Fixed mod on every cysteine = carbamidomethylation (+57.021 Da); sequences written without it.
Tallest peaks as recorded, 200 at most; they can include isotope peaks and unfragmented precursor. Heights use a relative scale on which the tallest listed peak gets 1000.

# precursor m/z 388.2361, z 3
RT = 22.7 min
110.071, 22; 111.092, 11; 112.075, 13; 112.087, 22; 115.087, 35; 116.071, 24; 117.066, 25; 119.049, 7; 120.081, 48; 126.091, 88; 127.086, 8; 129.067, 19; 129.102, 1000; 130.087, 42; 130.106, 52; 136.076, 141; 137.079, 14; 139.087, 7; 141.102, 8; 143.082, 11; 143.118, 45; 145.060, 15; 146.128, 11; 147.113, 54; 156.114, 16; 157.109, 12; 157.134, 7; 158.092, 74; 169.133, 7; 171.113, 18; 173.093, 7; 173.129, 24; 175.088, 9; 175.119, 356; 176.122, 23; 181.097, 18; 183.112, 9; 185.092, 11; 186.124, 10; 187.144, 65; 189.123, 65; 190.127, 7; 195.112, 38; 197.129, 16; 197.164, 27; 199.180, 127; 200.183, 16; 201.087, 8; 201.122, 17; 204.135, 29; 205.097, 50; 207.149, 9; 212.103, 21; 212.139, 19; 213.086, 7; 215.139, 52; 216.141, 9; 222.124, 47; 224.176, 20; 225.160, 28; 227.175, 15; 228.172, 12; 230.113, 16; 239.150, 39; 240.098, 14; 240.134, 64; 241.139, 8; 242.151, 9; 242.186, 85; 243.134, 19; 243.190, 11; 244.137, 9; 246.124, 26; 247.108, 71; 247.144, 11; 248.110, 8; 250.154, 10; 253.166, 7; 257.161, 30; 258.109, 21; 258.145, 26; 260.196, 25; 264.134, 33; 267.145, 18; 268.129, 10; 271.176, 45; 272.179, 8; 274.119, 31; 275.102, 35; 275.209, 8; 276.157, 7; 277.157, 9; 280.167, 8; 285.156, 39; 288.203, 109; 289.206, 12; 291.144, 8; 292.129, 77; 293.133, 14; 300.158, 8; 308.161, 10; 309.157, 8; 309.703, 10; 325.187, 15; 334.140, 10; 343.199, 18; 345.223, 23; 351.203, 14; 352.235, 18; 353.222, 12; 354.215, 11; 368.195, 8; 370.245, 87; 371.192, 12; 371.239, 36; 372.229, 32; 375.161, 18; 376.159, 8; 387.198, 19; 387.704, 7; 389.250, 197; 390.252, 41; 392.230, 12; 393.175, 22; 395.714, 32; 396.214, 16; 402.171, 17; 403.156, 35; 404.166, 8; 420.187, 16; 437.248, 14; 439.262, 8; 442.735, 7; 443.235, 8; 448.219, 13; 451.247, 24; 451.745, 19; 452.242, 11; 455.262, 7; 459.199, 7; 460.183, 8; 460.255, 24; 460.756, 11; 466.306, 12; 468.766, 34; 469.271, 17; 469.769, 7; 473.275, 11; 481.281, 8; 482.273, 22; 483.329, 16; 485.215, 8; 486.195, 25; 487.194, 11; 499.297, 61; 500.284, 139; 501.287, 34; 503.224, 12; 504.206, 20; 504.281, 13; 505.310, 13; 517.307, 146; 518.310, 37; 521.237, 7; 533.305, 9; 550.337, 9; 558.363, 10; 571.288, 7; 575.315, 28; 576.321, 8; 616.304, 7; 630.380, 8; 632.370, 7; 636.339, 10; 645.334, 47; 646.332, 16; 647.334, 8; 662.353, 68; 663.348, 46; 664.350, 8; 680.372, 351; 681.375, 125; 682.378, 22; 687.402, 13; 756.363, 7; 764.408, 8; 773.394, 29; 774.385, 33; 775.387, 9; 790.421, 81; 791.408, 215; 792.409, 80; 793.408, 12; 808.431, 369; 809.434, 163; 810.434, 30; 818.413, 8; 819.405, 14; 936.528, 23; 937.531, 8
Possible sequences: {"ILKQYQTLR": 0.99}
Calculated monoisotopic mass: 1161.6870 Da | Precursor error: -0.4 ppm | Backbone bonds with an ion: 6 of 8
Peak identities: 808.431 y6, 175.119 y1, 680.372 y5, 791.408 y6-NH3, 809.434 y6 M+1, 517.307 y4, 136.076 imm(Y), 500.284 y4-NH3, 199.180 a2, 681.375 y5 M+1, 288.203 y2, 370.245 internal LKQ, 242.186 internal LK, 790.421 y6-H2O, 792.409 y6-NH3 M+1, 292.129 internal QY, 158.092 y1-NH3, 187.144 internal TL-CO, 499.297 y4-H2O, 215.139 internal TL, 663.348 y5-NH3, 271.176 y2-NH3, 518.310 y4 M+1, 371.239 y3-H2O, 501.287 y4-NH3 M+1, 468.766 y7²⁺, 264.134 internal QY-CO, 395.714 y6-H2O²⁺, 257.161 internal KQ, 810.434 y6 M+2, 460.255 y7-NH3²⁺, 176.122 y1 M+1, 936.528 y7, 682.378 y5 M+2, 112.087 imm(R-NH3), 393.175 internal YQT, 212.103 internal QT-H2O, 343.199 internal QTL, 469.271 y7²⁺ M+1, 197.129 internal TL-H2O, 230.113 internal QT, 200.183 a2 M+1, 483.329 b4, 396.214 y6-H2O²⁺ M+1, 420.187 internal QYQ, 325.187 internal QTL-H2O, 227.175 b2, 293.133 internal QY M+1, 137.079 imm(Y) M+1, 793.408 y6-NH3 M+2, 466.306 b4-NH3, 157.109 y1-H2O, 289.206 y2 M+1, 460.756 y7-NH3²⁺ M+1, 243.190 internal LK M+1, 186.124 y3-H2O²⁺, 250.154 y4-H2O²⁺, 533.305 internal LKQY, 216.141 internal TL M+1, 937.531 y7 M+1, 664.350 y5-NH3 M+1, 272.179 y2-NH3 M+1, 469.769 y7²⁺ M+2, 169.133 b3-H2O²⁺, 521.237 internal QYQT

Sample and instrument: Recorded for this sample: run type: standard. Fragmentation by HCD. Source: synthetic peptides.